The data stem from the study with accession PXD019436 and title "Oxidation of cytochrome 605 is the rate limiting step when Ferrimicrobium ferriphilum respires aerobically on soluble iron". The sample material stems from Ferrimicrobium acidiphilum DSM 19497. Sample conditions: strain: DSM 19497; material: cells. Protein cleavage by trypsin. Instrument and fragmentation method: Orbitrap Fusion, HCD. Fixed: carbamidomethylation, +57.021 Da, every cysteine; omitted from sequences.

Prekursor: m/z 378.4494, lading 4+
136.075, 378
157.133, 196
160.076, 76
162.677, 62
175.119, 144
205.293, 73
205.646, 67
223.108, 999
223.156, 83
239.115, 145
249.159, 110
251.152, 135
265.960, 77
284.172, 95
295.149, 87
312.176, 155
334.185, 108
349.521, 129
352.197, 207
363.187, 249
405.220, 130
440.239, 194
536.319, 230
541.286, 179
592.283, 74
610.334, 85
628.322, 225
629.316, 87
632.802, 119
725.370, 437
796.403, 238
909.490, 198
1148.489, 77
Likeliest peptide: SYITHLAPSTQHR
Probability: 99%
Calculated monoisotopic mass: 1509.7688 Da; Precursor mass error: -0.2 ppm; Explained intensity: 73%; Bond coverage: 9 of 12; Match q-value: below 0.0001; From protein: Tyrosine recombinase XerC (xerC2, A0A0D8FWF4); Position in protein: 22-34
Annotated peaks:
- 136.08: Y immonium
- 175.12: y1
- 223.11: a2
- 223.16: HL-CO internal
- 239.12: TH internal
- 251.15: HL internal
- 295.15: y2-NH3
- 312.18: y2
- 334.19: ITH-H2O internal
- 349.52: y9+++
- 352.20: ITH internal
- 363.19: y6++
- 440.24: y3
- 541.29: y4
- 628.32: y5
- 725.37: y6
- 796.40: y7
- 909.49: y8